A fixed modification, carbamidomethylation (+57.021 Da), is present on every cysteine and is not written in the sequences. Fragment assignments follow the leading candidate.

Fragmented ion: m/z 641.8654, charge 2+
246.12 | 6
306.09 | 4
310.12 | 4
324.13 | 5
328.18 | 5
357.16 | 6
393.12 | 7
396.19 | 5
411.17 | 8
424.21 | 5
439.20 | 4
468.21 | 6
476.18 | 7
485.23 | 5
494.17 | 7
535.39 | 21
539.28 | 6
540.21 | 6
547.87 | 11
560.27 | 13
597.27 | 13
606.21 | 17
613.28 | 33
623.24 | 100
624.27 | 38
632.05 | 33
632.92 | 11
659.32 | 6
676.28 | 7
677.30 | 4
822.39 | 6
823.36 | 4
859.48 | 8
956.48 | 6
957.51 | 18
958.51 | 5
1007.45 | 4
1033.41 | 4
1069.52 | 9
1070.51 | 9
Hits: no peptide assigned
Neutral mass: 1281.716 Da

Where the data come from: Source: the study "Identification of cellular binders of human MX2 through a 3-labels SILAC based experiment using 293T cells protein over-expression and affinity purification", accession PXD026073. Derived from Homo sapiens. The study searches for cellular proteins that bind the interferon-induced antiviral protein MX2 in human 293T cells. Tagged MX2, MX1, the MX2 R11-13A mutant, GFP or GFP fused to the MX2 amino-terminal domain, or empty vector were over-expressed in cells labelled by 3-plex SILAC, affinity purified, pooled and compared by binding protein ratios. Conditions of this sample: strain: 293T; material: cell lysate; extract: streptavidin affinity purification. Enzyme used for proteolysis: trypsin. MS instrument: LTQ Orbitrap Velos. Fragment m/z values are accurate only to about 0.5.